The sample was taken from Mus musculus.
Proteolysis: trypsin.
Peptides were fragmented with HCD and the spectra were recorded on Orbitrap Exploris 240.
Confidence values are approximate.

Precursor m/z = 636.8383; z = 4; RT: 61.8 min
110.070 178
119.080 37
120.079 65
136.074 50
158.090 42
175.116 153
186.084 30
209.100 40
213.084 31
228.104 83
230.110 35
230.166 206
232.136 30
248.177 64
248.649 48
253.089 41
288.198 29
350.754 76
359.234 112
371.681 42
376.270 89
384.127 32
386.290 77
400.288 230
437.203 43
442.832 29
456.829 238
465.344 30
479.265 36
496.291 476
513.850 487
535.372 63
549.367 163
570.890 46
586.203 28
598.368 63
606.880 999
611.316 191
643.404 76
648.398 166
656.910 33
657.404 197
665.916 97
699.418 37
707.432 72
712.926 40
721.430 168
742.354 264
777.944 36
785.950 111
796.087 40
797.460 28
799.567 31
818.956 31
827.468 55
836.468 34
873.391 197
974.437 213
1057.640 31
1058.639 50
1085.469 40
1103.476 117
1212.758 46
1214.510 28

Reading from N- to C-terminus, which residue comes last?
Arginine [R].

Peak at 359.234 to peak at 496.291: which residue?
That is a gap of 137.057, so it matches histidine (H) (residue mass 137.059).

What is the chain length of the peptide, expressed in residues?
Its length is 18 residues.

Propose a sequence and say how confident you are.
{"[TMT6plex]-IK[TMT6plex]VLNADTQETMMDHALR": 0.99}

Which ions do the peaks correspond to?
110.070,imm(H)
158.090,y1-NH3
175.116,y1
186.084,internal NA
209.100,internal HA
230.110,internal TQ
230.166,whole tag
248.649,y4++
253.089,internal DH
288.198,y2
350.754,b2++
359.234,y3
371.681,y6++
384.127,internal MDH
400.288,b3++
437.203,y7++
456.829,b4++
479.265,y4-NH3
496.291,y4
513.850,b5++
549.367,b6++
598.368,b7-NH3++
606.880,b7++
611.316,y5
648.398,b8-H2O++
657.404,b8++
721.430,b9++
742.354,y6
785.950,b10++
799.567,b3
827.468,b11-H2O++
836.468,b11++
873.391,y7
974.437,y8
1085.469,y9-H2O
1103.476,y9
1212.758,b7
1214.510,y10-NH3

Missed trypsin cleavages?
No cut occurred after K2, so the count is 1.

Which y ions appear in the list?
y1, y2, y3, y4, y5, y6, y7, y8 and y9.

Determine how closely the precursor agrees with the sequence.
-14.3 ppm, based on a calculated m/z of 636.8474.

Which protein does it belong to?
Amyloid-beta A4 precursor protein-binding family A member 2 (Apba2, P98084), residues 439 to 456.